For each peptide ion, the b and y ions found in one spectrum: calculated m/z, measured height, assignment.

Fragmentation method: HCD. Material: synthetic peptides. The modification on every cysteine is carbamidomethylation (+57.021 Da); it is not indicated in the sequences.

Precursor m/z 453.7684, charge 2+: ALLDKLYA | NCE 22
- 185.1284 | 940 (b2)
- 253.1183 | 110 (y2)
- 298.2125 | 90 (b3)
- 361.7078 | 200 (y6++)
- 366.2024 | 10 (y3)
- 409.2445 | 40 (b7++)
- 413.2395 | 20 (b4)
- 418.2498 | 140 (y7++)
- 494.2973 | 40 (y4)
- 541.3344 | 20 (b5)
- 609.3243 | 300 (y5)
- 654.4185 | 120 (b6)
- 722.4083 | 1000 (y6)
- 817.4818 | 90 (b7)
- 835.4924 | 30 (y7)

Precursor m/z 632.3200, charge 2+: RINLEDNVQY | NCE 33
- 182.0812 | 150 (y1)
- 270.1924 | 20 (b2)
- 310.1397 | 120 (y2)
- 313.6847 | 20 (b5++)
- 384.2354 | 60 (b3)
- 428.2196 | 20 (b7++)
- 477.7538 | 110 (b8++)
- 497.3195 | 130 (b4)
- 541.7831 | 50 (b9++)
- 626.3621 | 200 (b5)
- 741.3890 | 390 (b6)
- 855.4319 | 1000 (b7)
- 954.5003 | 420 (b8)
- 1082.5588 | 120 (b9)

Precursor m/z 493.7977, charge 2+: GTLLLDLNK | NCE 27
- 147.1128 | 30 (y1)
- 159.0764 | 130 (b2)
- 261.1557 | 110 (y2)
- 272.1605 | 220 (b3)
- 301.6790 | 10 (y5++)
- 358.2211 | 20 (y6++)
- 374.2398 | 110 (y3)
- 385.2445 | 90 (b4)
- 414.7631 | 80 (y7++)
- 489.2667 | 320 (y4)
- 498.3286 | 20 (b5)
- 602.3508 | 1000 (y5)
- 715.4349 | 810 (y6)
- 828.5189 | 340 (y7)

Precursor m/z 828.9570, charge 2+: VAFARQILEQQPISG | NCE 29
- 163.0713 | 30 (y2)
- 171.1128 | 40 (b2)
- 276.1554 | 40 (y3)
- 318.1812 | 20 (b3)
- 373.2082 | 670 (y4)
- 450.2767 | 10 (b8++)
- 501.2667 | 60 (y5)
- 514.7980 | 60 (b9++)
- 545.3195 | 40 (b5)
- 578.8273 | 130 (b10++)
- 629.3253 | 20 (y6)
- 642.8566 | 250 (b11++)
- 673.3780 | 40 (b6)
- 691.3830 | 90 (b12++)
- 747.9250 | 10 (b13++)
- 786.4621 | 230 (b7)
- 899.5461 | 360 (b8)
- 1028.5887 | 350 (b9)
- 1156.6473 | 300 (b10)
- 1268.6957 | 20 (y11)
- 1284.7059 | 1000 (b11)

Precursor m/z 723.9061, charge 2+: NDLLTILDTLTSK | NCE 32
- 147.1128 | 80 (y1)
- 230.0771 | 720 (b2)
- 234.1448 | 100 (y2)
- 335.1925 | 200 (y3)
- 343.1612 | 1000 (b3)
- 448.2766 | 100 (y4)
- 456.2453 | 70 (b4)
- 549.3243 | 200 (y5)
- 557.2930 | 30 (b5)
- 664.3512 | 210 (y6)
- 777.4352 | 370 (y7)
- 890.5193 | 230 (y8)
- 991.5670 | 620 (y9)
- 1104.6511 | 320 (y10)
- 1217.7351 | 60 (y11)

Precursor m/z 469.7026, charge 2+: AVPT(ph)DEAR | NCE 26
- 171.1128 | 50 (b2)
- 246.1561 | 20 (y2)
- 375.1987 | 10 (y3)
- 384.6498 | 1000 (y6++)
- 490.2256 | 20 (y4)
- 768.2924 | 70 (y6)

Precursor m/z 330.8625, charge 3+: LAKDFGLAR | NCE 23
- 175.1190 | 50 (y1)
- 180.1237 | 30 (y3++)
- 185.1284 | 40 (b2)
- 246.1561 | 310 (y2)
- 316.6738 | 10 (b6++)
- 359.2401 | 140 (y3)
- 403.7296 | 290 (y7++)
- 416.2616 | 200 (y4)
- 428.2504 | 20 (b4)
- 439.2481 | 1000 (y8++)
- 563.3300 | 150 (y5)
- 575.3188 | 10 (b5)
- 632.3402 | 120 (b6)
- 678.3569 | 500 (y6)

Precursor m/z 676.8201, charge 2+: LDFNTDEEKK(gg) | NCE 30
- 229.1183 | 700 (b2)
- 261.1557 | 360 (y1)
- 376.1867 | 160 (b3)
- 389.2507 | 420 (y2)
- 432.2089 | 40 (y6++)
- 489.2303 | 50 (y7++)
- 490.2296 | 100 (b4)
- 518.2933 | 280 (y3)
- 562.7646 | 190 (y8++)
- 591.2773 | 60 (b5)
- 620.2780 | 120 (y9++)
- 647.3359 | 350 (y4)
- 706.3043 | 30 (b6)
- 762.3628 | 710 (y5)
- 863.4105 | 1000 (y6)
- 964.3894 | 20 (b8)
- 977.4534 | 690 (y7)
- 1092.4844 | 10 (b9)
- 1124.5219 | 390 (y8)
- 1239.5488 | 230 (y9)

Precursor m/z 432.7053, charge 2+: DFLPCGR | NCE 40
- 175.1190 | 150 (y1)
- 232.1404 | 100 (y2)
- 245.1156 | 140 (y4++)
- 263.1026 | 200 (b2)
- 392.1711 | 240 (y3)
- 489.2238 | 1000 (y4)
- 602.3079 | 150 (y5)

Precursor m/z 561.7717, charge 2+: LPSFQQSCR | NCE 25
- 175.1190 | 10 (y1)
- 211.1441 | 70 (b2)
- 298.1761 | 30 (b3)
- 335.1496 | 10 (y2)
- 339.6530 | 10 (y5++)
- 422.1816 | 50 (y3)
- 445.2445 | 20 (b4)
- 456.7032 | 30 (y7++)
- 505.2296 | 1000 (y8++)
- 550.2402 | 80 (y4)
- 573.3031 | 20 (b5)
- 678.2988 | 90 (y5)
- 825.3672 | 60 (y6)
- 912.3992 | 190 (y7)
- 1009.4520 | 50 (y8)